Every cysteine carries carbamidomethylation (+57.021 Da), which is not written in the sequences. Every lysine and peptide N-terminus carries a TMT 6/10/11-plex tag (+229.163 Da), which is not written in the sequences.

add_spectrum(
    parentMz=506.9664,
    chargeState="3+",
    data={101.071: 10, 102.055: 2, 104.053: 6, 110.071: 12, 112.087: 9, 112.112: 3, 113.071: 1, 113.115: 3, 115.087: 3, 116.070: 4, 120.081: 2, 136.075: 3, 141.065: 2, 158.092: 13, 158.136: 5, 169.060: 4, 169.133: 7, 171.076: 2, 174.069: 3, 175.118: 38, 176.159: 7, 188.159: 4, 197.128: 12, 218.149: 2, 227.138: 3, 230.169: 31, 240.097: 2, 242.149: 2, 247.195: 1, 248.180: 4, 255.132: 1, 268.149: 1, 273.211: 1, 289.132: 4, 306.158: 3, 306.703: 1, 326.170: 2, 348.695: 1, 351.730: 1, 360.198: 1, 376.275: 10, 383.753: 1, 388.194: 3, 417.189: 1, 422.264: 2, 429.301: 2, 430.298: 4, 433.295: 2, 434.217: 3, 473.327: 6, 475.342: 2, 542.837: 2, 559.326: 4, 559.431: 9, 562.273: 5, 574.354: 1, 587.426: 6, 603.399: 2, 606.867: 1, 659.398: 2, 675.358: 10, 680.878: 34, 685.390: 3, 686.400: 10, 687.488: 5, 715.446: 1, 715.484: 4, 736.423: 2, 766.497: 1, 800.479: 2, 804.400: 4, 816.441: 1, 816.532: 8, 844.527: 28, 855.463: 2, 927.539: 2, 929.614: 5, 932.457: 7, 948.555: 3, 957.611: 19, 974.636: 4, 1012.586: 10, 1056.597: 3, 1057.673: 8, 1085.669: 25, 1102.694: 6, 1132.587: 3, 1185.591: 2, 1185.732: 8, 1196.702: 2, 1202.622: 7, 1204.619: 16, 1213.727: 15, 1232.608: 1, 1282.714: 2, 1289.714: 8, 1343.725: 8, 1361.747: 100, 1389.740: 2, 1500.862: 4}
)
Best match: KQELQQMR
P(correct): 99%
Could also be: -
Molecular formula: C59[13C]8H117N17[15N]2O18S
Error: +1.3 ppm
Share of listed intensity explained: 43%
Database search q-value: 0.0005
From protein: Zinc-hook domain-containing protein (NEMVEDRAFT_v1g95659, A7RWC7)
Species: Nematostella vectensis
Order not shown by the fragments: none
Peak annotations: 175.12 = y1; 306.16 = y2; 434.22 = y3; 562.27 = y4; 675.36 = y5; 804.40 = y6; 932.46 = y7; 587.43 = b1; 715.48 = b2; 844.53 = b3; 957.61 = b4; 1085.67 = b5; 1213.73 = b6; 158.09 = y1-NH3; 289.13 = y2-NH3; 417.19 = y3-NH3; 1196.70 = b6-NH3; 559.43 = a1; 687.49 = a2; 816.53 = a3; 929.61 = a4; 1057.67 = a5; 1185.73 = a6; 101.07 = imm Q; 102.06 = imm E; 104.05 = imm M; 112.09 = imm R-NH3; 230.17 = cleaved tag

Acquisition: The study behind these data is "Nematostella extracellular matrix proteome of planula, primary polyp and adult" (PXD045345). Organism: Nematostella vectensis. Sample conditions: material: decellularized mesoglea (extracellular matrix). Digest: trypsin. The mass spectrometer was Q Exactive.